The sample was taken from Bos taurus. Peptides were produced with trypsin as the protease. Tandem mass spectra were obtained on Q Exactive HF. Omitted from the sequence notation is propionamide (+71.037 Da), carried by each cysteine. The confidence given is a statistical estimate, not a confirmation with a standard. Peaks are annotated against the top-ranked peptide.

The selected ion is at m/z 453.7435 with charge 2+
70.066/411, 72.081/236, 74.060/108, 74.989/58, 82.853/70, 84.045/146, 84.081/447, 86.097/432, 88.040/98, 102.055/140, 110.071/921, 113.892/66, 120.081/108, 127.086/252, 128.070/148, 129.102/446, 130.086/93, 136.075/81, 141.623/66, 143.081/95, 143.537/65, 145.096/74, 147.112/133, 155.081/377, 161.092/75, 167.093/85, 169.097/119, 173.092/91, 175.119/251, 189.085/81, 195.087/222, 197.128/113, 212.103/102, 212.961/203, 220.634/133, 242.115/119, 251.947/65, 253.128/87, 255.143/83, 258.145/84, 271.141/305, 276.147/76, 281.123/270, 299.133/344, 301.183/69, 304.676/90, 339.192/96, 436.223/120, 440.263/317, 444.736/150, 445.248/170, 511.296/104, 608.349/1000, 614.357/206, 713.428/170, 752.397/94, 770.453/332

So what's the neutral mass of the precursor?
Taking the proton mass 1.00728 off the m/z and then multiplying by 2 gives 905.472 Da.

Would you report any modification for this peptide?
Negative.

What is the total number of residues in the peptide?
The peptide has 10 residues.

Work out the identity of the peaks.
175.119 is y1+ +R | 440.263 is y4+ +PPA | 511.296 is y5+ +A | 608.349 is y6+ +P | 304.676 is y6++ | 752.397 is y8+ +GS | 155.081 is b2+ +GP | 212.103 is b3+ +G | 299.133 is b4+ +S | 339.192 is y7-H2O++ | 281.123 is b4-H2O+ | 127.086 is a2+ | 271.141 is a4+ | 444.736 is precursor-H2O++ | 242.115 is internal PGS | 70.066 is P immonium

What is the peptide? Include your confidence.
GPGSPAPPAR
Certainty: 99%
Alternative assignments: none found